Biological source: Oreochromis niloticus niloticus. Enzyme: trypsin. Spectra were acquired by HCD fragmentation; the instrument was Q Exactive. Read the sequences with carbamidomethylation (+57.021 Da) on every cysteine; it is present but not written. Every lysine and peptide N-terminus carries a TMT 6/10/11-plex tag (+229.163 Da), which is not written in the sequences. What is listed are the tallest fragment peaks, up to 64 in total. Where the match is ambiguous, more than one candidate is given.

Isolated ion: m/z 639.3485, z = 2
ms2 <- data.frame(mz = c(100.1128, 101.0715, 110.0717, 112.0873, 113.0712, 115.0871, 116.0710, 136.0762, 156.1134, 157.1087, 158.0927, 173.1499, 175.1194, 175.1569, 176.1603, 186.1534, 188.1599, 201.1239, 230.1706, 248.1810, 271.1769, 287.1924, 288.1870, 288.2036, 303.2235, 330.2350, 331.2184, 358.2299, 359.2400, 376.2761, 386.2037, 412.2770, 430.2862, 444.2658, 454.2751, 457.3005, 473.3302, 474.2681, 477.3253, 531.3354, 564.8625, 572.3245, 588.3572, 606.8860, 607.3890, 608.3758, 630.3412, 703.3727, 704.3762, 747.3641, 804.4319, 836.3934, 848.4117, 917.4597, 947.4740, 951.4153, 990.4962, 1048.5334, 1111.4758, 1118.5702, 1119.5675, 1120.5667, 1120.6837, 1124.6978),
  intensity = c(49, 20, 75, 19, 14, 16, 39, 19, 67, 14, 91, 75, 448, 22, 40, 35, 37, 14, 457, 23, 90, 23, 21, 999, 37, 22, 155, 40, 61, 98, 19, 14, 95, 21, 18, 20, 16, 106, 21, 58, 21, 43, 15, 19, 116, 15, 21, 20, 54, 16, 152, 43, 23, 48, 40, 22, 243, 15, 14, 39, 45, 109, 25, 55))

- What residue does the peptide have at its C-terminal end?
  Arginine, i.e. R.

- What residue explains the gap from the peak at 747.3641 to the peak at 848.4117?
  It works out to 101.0476, which fits threonine (T) (residue mass 101.0477).

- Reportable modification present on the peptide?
  Modifications to report: none.

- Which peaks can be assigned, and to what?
  175.1194 [y1], 288.2036 [y2], 474.2681 [y4], 747.3641 [y7], 848.4117 [y8], 947.4740 [y9], 331.2184 [b1], 430.2862 [b2], 531.3354 [b3], 588.3572 [b4], 804.4319 [b6], 990.4962 [b8], 157.1087 [y1-H2O], 158.0927 [y1-NH3], 271.1769 [y2-NH3], 386.2037 [y3-NH3], 412.2770 [b2-H2O], 303.2235 [a1], 630.3412 [precursor-H2O(2+)], 201.1239 [VT internal], 112.0873 [imm R-NH3], 230.1706 [tag ion]

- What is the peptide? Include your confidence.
    TVTGTDADLR | firm, 99%